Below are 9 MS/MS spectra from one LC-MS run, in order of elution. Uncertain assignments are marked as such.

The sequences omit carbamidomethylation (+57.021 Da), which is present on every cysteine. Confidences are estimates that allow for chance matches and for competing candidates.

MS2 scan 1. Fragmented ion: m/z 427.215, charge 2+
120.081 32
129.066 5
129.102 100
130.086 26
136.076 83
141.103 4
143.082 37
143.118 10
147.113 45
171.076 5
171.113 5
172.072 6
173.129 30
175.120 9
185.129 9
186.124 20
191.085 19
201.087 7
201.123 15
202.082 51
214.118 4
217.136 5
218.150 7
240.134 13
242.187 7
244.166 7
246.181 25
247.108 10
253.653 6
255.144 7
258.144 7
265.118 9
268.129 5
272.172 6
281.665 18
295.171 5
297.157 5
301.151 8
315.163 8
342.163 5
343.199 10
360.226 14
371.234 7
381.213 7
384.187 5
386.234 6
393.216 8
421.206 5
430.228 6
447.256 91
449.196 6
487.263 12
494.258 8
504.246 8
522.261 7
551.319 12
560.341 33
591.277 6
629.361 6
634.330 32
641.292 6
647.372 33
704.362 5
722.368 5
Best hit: NGMGLYAK
Assignment confidence: 70%
Alternatives: something else - 30%
Explained peaks:
y1: 147.113
y2: 218.150
y3: 381.213
y5: 551.319
b2: 172.072
y1-H2O: 129.102
y1-NH3: 130.086
y2-NH3: 201.123
imm Y: 136.076

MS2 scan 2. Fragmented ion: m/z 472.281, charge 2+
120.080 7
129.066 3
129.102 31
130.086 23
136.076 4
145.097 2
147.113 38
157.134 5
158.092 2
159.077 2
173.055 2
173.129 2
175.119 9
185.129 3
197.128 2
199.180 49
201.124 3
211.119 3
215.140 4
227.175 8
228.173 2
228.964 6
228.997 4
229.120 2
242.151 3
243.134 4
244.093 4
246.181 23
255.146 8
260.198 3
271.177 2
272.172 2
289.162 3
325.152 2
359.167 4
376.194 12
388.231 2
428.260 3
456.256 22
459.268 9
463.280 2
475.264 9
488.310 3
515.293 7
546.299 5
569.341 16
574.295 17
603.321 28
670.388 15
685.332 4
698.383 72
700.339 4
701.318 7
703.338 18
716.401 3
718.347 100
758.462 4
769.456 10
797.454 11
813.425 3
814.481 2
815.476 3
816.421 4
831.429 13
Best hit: ARLDIEVK
Assignment confidence: 60%
Alternatives: something else - 40%
Explained peaks:
y1: 147.113
y2: 246.181
y4: 488.310
b4: 456.256
b5: 569.341
b6: 698.383
b7: 797.454
y1-H2O: 129.102
y1-NH3: 130.086
y2-H2O: 228.173
b2-NH3: 211.119
a4: 428.260
a6: 670.388
a7: 769.456
prec-H2O²⁺: 463.280

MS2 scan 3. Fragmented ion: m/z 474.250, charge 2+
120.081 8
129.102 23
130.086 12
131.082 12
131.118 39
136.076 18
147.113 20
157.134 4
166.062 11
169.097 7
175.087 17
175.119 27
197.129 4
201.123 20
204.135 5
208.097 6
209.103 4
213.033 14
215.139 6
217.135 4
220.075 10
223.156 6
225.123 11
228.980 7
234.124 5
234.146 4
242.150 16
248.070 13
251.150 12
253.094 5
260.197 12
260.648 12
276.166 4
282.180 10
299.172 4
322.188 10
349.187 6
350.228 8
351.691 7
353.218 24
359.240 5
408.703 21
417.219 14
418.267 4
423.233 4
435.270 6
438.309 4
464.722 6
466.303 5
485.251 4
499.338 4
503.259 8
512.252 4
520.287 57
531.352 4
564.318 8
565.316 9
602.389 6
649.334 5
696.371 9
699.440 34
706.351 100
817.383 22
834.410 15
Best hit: LQGEPFTR
Assignment confidence: 99%
Alternatives: none
Calculated monoisotopic mass: 946.4872 Da | Intensity explained: 39% | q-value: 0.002
Explained peaks:
y1: 175.119
y2: 276.166
y3: 423.233
y4: 520.287
y4²⁺: 260.648
y5: 649.334
y6: 706.351
y7: 834.410
b2: 242.150
b3: 299.172
y4-NH3: 503.259
y7-NH3: 817.383
y7-H2O²⁺: 408.703
b2-NH3: 225.123
imm F: 120.081

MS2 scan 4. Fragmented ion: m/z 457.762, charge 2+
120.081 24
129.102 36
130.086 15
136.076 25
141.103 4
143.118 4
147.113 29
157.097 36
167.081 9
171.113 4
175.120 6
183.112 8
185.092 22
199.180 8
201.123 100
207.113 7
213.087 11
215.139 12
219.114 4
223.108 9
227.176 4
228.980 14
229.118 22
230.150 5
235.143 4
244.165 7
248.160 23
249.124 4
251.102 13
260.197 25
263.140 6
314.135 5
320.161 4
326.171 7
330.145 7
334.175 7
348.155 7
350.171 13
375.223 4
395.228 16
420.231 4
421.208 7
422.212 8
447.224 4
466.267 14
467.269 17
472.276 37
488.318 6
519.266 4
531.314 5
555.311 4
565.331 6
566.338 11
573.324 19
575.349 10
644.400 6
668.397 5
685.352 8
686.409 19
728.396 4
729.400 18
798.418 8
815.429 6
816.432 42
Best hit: DLLTPDLK
Assignment confidence: 95%
Alternatives: none
Calculated monoisotopic mass: 913.5120 Da | Intensity explained: 39% | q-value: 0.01
Explained peaks:
y1: 147.113
y2: 260.197
y3: 375.223
y4: 472.276
y5: 573.324
y6: 686.409
b2: 229.118
y1-H2O: 129.102
y1-NH3: 130.086
y5-H2O: 555.311
y6-H2O: 668.397
a2: 201.123
internal TPD: 314.135
internal PDL: 326.171

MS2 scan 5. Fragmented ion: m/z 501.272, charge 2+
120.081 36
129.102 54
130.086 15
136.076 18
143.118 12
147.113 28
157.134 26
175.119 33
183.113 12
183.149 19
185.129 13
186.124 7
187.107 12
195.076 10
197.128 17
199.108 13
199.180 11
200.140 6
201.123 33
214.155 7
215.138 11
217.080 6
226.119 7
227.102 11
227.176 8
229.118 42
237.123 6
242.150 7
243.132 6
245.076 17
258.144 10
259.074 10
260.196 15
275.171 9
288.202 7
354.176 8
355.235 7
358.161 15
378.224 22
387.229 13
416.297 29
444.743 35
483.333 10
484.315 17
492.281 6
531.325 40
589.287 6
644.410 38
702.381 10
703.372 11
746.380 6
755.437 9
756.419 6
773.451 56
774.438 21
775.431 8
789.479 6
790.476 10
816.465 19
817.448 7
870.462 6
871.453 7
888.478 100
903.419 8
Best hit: unknown

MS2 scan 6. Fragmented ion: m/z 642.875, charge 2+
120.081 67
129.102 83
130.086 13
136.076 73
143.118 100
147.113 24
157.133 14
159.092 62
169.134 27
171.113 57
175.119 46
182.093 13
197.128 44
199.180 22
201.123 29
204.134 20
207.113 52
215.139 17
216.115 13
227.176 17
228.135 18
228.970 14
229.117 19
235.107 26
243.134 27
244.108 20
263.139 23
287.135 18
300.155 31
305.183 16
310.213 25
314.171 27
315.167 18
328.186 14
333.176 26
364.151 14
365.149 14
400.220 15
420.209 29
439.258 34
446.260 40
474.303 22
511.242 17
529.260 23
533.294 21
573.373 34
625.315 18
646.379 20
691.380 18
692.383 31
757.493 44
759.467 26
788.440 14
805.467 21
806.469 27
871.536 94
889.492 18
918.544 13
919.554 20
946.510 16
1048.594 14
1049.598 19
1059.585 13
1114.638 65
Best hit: no reliable match

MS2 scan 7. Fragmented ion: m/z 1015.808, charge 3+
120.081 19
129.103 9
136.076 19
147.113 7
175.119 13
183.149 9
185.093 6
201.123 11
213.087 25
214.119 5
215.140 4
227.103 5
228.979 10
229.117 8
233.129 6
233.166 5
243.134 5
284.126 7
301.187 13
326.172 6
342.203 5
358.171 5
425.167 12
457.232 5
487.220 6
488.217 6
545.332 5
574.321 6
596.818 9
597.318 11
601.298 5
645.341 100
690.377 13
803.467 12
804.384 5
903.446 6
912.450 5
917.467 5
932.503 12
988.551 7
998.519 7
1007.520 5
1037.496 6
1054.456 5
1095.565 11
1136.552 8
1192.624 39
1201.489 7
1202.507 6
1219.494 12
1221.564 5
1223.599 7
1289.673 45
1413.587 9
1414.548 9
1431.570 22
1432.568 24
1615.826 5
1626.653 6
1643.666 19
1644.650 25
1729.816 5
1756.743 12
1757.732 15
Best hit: ETDEDYRYFPDPDLPPYEISSDLIR
Assignment confidence: 90%
Alternatives: none
Calculated monoisotopic mass: 3044.3927 Da | Intensity explained: 68% | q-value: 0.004
Explained peaks:
y1: 175.119
y6: 690.377
y7: 803.467
y8: 932.503
y9: 1095.565
y10: 1192.624
y10²⁺: 596.818
y11: 1289.673
y11²⁺: 645.341
b9: 1219.494
b11: 1431.570
b13: 1643.666
b14: 1756.743
b2-H2O: 213.087
b9-H2O: 1201.489
b11-NH3: 1414.548
internal IS: 201.123
internal EI-CO: 215.140
internal DL: 229.117
internal EI: 243.134
internal PDL: 326.172
internal DLI: 342.203
internal PDPD: 425.167
internal PPYE: 487.220
imm F: 120.081
imm Y: 136.076
y10²⁺ iso1: 597.318
b11 iso1: 1432.568
b14 iso1: 1757.732

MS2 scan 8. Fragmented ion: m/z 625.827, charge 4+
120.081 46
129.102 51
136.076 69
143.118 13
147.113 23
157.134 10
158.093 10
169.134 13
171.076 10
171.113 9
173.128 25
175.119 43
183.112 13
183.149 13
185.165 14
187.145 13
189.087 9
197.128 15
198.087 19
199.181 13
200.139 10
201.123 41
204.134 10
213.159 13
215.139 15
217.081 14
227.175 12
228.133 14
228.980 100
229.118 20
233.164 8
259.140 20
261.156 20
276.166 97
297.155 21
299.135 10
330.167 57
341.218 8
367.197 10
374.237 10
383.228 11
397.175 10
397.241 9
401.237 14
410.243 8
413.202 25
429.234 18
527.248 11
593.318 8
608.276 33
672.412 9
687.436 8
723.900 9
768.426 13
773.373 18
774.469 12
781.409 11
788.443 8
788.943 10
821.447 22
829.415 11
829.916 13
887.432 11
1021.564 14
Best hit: unidentified

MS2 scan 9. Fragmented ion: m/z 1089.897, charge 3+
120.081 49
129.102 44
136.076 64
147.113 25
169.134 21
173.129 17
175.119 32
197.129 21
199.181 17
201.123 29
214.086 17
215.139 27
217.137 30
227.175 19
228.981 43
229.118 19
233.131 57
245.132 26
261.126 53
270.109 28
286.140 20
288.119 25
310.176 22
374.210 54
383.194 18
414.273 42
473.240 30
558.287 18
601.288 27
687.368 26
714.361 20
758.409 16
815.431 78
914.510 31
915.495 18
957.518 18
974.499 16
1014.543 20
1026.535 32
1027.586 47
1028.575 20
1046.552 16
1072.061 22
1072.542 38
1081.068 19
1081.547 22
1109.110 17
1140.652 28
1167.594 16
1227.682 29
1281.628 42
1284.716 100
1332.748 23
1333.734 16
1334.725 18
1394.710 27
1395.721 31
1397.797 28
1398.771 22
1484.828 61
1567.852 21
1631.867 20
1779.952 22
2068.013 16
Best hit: no reliable match

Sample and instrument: Conditions of this sample: organism: Metallosphaera javensis and Candidatus Micrarchaeota ARM-1; material: whole cells; treatment: co-culture with symbiont ARM-1. Peptides were generated by digestion with trypsin. Tandem mass spectra were obtained on Orbitrap Exploris 480 by means of HCD fragmentation.